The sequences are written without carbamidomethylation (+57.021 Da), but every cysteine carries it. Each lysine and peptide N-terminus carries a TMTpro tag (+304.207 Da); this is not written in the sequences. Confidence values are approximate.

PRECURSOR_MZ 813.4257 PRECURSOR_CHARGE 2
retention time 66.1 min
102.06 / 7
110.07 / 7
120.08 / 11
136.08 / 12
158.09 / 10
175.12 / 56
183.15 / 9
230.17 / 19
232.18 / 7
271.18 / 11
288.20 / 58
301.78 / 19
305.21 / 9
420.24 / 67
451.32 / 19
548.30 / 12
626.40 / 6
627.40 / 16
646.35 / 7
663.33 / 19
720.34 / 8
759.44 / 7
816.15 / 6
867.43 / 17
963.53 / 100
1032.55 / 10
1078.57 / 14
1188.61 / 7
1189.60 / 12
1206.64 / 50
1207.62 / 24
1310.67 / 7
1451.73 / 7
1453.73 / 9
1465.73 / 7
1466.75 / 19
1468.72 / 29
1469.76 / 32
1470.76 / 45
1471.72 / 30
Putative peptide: DQN[+0.9840]GFISAAELR
Chance of being right: 0.99
Modified residues: deamidation on N3
Chemical formula: C64[13C]7H113N17[15N]2O24
Measured neutral mass: 1624.837 Da
Matched peaks: 102.06 is imm E; 120.08 is imm F; 158.09 is y(1)-NH3+; 175.12 is y(1)+; 271.18 is y(2)-NH3+; 288.20 is y(2)+; 305.21 is cleaved tag; 420.24 is b(1)+; 548.30 is b(2)+; 646.35 is y(6)+; 663.33 is b(3)+; 720.34 is b(4)+; 759.44 is y(7)+; 867.43 is b(5)+; 963.53 is y(9)+; 1188.61 is y(11)-H2O+; 1451.73 is b(11)+

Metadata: Sample: Arabidopsis thaliana. Conditions of this sample: material: seedlings; medium: MS solid medium. Protease for the digest: trypsin. The instrument was Q Exactive HF, and the fragmentation method was HCD.